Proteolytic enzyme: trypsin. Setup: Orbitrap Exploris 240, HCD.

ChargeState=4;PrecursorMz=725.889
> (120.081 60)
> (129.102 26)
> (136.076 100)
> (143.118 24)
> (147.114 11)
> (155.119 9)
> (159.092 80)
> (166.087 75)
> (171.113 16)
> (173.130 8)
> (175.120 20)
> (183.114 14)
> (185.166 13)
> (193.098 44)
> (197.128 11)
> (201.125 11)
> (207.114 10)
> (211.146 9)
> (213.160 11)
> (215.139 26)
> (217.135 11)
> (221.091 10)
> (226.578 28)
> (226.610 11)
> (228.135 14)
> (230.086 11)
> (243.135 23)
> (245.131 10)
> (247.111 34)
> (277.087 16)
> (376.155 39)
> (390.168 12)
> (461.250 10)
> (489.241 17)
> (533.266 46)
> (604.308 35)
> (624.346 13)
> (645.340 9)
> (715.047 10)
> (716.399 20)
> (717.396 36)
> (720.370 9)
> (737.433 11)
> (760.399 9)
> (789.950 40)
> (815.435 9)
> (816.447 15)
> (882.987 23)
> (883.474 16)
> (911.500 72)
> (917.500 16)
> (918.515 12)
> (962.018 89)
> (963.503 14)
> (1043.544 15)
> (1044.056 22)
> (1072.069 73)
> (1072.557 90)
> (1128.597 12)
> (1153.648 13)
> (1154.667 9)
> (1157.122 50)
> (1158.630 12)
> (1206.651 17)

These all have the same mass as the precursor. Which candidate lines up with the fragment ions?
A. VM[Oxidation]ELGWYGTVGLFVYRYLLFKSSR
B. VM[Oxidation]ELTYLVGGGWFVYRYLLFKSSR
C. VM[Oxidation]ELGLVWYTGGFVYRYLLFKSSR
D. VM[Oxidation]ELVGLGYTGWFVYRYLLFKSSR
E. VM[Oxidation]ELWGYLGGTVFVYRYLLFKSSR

(D)
b and y ions that find a matching peak: 9 for A, 11 for B, 11 for C, 19 for D and 10 for E.

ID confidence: 99%
Fragment annotation: 120.08 is imm F, 136.08 is imm Y, 143.12 is GL-CO internal, 159.09 is imm W, 171.11 is GL internal, 175.12 is y1, 183.11 is b2-CH4SO, 185.17 is LV-CO internal, 193.10 is GY-CO internal, 213.16 is LV internal, 215.14 is EL-CO internal, 221.09 is GY internal, 228.14 is GLG internal, 243.14 is EL internal, 247.11 is b2, 277.09 is M[Oxidation]E internal, 376.16 is b3, 390.17 is M[Oxidation]EL internal, 489.24 is b4, 624.35 is y5, 645.34 is b6, 715.05 is y17^3, 716.40 is y11^2, 737.43 is y6, 789.95 is y12^2, 815.44 is b8, 882.99 is y13^2, 911.50 is y14^2, 962.02 is y15^2, 1043.54 is y16^2, 1072.07 is y17^2, 1128.60 is y18^2, 1157.12 is y19^2, 1206.65 is y20^2